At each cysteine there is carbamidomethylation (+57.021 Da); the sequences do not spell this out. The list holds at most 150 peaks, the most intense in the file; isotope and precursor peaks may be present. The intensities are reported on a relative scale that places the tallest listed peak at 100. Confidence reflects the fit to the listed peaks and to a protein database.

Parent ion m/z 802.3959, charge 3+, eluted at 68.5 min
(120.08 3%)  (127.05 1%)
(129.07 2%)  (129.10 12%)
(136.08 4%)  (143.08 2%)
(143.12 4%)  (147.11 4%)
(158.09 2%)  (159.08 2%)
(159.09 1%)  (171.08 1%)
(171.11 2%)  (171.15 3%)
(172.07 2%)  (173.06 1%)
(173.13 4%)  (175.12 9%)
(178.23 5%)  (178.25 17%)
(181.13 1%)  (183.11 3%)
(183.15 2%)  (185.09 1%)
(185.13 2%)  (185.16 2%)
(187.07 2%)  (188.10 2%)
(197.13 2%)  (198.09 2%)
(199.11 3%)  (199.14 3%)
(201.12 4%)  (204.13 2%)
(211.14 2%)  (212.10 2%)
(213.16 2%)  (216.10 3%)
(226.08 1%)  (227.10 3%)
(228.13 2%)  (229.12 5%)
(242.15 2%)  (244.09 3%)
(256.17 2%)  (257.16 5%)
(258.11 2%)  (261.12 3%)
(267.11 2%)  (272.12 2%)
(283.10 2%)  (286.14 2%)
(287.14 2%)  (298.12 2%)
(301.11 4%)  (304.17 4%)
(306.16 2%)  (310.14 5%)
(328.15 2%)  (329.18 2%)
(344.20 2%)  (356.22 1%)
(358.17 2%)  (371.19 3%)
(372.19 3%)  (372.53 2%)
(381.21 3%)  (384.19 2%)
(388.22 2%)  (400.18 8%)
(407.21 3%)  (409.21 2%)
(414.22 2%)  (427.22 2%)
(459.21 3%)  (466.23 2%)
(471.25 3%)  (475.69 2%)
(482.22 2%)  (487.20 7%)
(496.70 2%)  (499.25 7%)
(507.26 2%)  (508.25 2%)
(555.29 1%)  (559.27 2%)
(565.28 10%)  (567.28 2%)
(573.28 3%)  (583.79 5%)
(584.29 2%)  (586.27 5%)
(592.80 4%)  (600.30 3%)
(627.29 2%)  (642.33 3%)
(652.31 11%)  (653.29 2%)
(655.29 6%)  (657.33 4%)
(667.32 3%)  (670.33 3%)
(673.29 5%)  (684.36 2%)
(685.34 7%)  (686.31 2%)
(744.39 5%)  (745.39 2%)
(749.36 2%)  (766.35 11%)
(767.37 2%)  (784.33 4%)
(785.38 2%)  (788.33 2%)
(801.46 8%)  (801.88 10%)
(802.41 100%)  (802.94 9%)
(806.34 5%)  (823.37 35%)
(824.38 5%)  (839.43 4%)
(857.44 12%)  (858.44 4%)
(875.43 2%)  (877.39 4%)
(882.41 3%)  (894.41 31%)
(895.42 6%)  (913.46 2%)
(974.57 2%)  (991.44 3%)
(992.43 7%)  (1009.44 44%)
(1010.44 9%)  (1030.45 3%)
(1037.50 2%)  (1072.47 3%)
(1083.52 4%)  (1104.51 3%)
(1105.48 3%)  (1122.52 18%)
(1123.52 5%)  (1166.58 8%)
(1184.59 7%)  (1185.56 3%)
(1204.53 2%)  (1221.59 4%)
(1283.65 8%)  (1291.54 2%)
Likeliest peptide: GGGLDSLKEPETVLDAGNSGTTMR (0.99)
Modifications: none | Chemical formula: C98H165N29O39S | Calculated monoisotopic mass: 2404.1540 Da | Measured neutral mass: 2404.166 Da | Order taken from the database: L4-D5, S6-L7, K8-E9, P10-E11
Labelled peaks:
1009.44 y10
823.37 y8
894.41 y9
1122.52 y11
857.44 b9
766.35 y7
652.31 y6
565.28 y5
1010.44 y10 M+1
175.12 y1
1283.65 b13
400.18 b5
1166.58 b12-H2O
1184.59 b12
895.42 y9 M+1
583.79 b12-H2O(2+)
824.38 y8 M+1
310.14 int PET-H2O
806.34 y8-NH3
229.12 int LD
1123.52 y11 M+1
173.13 int SL-CO
592.80 b12(2+)
201.12 int SL
839.43 b9-H2O
877.39 y9-NH3
143.12 int GL-CO
1083.52 b11
858.44 b9 M+1
1221.59 y12
227.10 int EP
642.33 b13(2+)
183.11 int SL-H2O
1105.48 y11-NH3
244.09 int DAG
991.44 y10-H2O
600.30 b7
199.11 int EP-CO
407.21 y3
1104.51 y11-H2O
372.19 a5
185.16 int VL-CO
328.15 int PET
427.22 int PETV
187.07 int DA
584.29 b12-H2O(2+) M+1
508.25 y4
306.16 y2
228.13 int GGL
171.11 int GL
286.14 int GLD
172.07 b3
129.07 int AG
158.09 y1-NH3
159.08 int GT
213.16 int VL

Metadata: The sample is from Moorella thermoacetica ATCC 39073. The sample: strain: ATCC 39073. The digest was prepared with trypsin. Fragment spectra were generated by HCD and measured on Orbitrap Fusion Lumos.